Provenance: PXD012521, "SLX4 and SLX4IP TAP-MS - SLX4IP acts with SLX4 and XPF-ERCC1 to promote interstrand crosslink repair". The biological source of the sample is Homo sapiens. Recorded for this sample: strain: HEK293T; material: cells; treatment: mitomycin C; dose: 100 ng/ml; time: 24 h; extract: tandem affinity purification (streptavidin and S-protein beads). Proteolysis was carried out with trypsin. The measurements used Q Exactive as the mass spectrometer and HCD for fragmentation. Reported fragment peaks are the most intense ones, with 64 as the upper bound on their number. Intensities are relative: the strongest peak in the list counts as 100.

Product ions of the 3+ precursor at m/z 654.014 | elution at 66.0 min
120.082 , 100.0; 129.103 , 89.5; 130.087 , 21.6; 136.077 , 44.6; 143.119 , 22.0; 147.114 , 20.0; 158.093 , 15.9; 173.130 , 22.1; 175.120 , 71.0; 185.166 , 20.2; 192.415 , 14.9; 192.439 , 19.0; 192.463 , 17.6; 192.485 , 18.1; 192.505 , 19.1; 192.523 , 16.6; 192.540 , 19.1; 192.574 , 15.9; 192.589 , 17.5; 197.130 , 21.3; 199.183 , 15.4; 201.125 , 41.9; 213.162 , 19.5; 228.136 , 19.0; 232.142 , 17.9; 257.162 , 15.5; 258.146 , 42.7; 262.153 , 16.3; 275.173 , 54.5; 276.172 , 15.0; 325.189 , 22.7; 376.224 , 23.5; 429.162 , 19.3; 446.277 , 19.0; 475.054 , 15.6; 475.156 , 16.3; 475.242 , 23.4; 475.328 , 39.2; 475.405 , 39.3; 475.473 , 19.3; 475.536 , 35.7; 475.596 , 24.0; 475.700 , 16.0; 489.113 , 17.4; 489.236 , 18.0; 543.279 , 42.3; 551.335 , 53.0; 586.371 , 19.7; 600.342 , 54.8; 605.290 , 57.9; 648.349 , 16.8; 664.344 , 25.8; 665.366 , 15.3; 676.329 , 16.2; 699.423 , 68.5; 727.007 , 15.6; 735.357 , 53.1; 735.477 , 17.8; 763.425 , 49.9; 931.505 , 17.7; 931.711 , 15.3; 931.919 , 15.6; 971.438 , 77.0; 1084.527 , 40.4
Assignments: y_1-NH3 = 158.09 | y_1 = 175.12 | y_2 = 262.15 | b_3-H2O = 325.19 | int PSED = 429.16 | y_4 = 446.28 | b_5 = 543.28 | parent-NH3³⁺ = 648.35 | y_6 = 664.34 | y_7-CH4SO = 699.42 | y_7 = 763.43 | b_9 = 971.44 | b_10 = 1084.53
Match: KVDEAPSEDLLVAM[Oxidation]ALSR
How sure: highly likely
Also possible: none in contention
Modified residues: oxidation on M14; Chemical formula: C83H142N22O30S; Calculated mass: 1958.9983 Da; Cleavages seen: 8 of 17; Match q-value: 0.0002; Stretches of unproven order: K1-A5, P6-D9, A13-M14, A15-L16